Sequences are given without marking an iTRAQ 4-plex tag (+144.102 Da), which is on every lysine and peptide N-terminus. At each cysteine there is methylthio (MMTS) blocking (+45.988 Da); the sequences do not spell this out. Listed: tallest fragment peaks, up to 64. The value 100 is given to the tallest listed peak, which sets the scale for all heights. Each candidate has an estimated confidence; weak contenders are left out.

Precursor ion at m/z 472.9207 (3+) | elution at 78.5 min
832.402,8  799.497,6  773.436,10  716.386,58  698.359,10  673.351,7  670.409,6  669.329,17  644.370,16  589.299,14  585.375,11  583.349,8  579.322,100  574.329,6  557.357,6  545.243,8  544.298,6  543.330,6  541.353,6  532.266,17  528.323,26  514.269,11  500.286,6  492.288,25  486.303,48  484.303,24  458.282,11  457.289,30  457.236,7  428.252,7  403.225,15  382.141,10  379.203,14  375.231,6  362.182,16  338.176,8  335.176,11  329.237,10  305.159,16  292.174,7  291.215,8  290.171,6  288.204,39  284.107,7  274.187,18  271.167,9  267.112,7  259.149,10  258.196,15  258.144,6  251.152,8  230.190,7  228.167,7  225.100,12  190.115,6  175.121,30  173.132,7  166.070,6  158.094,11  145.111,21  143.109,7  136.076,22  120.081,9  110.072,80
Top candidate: IIDVYHEDLR (confidence 0.99)
Mods: only the fixed ones; Chemical formula: C61[13C]3H101N16[15N]O19; Monoisotopic mass: 1415.7531 Da; Precursor mass error: -9.0 ppm; Matched intensity: 37%; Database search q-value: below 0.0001; Order not shown by the fragments: I2-D3
Fragment ions:
imm(H): 110.072
imm(Y): 136.076
intact tag: 145.111
y1-NH3: 158.094
y1: 175.121
b1: 258.196
y2: 288.204
y5++: 335.176
y3: 403.225
y7-H2O++: 457.236
b3: 486.303
y4-H2O: 514.269
y4: 532.266
b4: 585.375
y5: 669.329
y6: 832.402

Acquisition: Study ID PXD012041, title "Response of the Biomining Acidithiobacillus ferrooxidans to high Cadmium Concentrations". Sample from Acidithiobacillus ferrooxidans ATCC 53993. Conditions of this sample: strain: ATCC 53993; material: cells; itraq mix: control (114), adapted to 100 mM CdSO4 (115), 60 min shock in 75 mM CdSO4 (116). Digestion protease: trypsin. Spectra were acquired on TripleTOF 5600.